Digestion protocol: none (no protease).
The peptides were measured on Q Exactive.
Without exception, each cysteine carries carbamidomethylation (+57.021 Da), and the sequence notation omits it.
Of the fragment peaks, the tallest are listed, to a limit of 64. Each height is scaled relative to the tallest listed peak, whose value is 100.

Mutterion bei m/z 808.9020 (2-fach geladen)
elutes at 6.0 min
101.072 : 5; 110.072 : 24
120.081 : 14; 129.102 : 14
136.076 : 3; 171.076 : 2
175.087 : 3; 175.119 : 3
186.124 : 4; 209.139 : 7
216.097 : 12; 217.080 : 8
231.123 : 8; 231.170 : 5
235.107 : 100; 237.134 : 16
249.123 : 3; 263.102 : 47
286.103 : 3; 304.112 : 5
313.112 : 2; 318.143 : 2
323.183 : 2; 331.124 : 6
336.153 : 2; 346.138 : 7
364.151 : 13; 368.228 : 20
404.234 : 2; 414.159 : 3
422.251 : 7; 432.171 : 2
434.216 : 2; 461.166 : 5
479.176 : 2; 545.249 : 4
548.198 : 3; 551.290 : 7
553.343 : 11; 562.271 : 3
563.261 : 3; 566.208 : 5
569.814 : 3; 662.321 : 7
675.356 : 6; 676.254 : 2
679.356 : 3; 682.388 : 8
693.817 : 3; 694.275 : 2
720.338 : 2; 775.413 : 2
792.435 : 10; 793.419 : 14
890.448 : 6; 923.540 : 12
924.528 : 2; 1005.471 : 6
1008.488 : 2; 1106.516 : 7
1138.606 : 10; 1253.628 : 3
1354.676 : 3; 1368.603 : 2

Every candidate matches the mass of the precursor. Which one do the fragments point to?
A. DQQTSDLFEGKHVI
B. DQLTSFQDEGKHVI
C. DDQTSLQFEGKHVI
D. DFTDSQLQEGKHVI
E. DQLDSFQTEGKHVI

D = DFTDSQLQEGKHVI.

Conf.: firm, 99%
Peak identities: 231.17 (y2); 368.23 (y3); 553.34 (y5); 682.39 (y6); 923.54 (y8); 1138.61 (y10); 569.81 (y10^2+); 1253.63 (y11); 1354.68 (y12); 263.10 (b2); 364.15 (b3); 479.18 (b4); 566.21 (b5); 694.28 (b6); 693.82 (b12^2+); 792.44 (y7-H2O); 793.42 (y7-NH3); 346.14 (b3-H2O); 461.17 (b4-H2O); 548.20 (b5-H2O); 676.25 (b6-H2O); 1368.60 (b12-H2O); 235.11 (a2); 336.15 (a3); 186.12 (internal GK); 209.14 (internal HV-CO); 216.10 (internal SQ); 217.08 (internal TD); 237.13 (internal HV); 249.12 (internal FT); 286.10 (internal TDS-H2O); 304.11 (internal TDS); 313.11 (internal DSQ-H2O); 323.18 (internal GKH); 331.12 (internal DSQ); 422.25 (internal GKHV); 432.17 (internal TDSQ); 101.07 (imm(Q)); 110.07 (imm(H)); 120.08 (imm(F))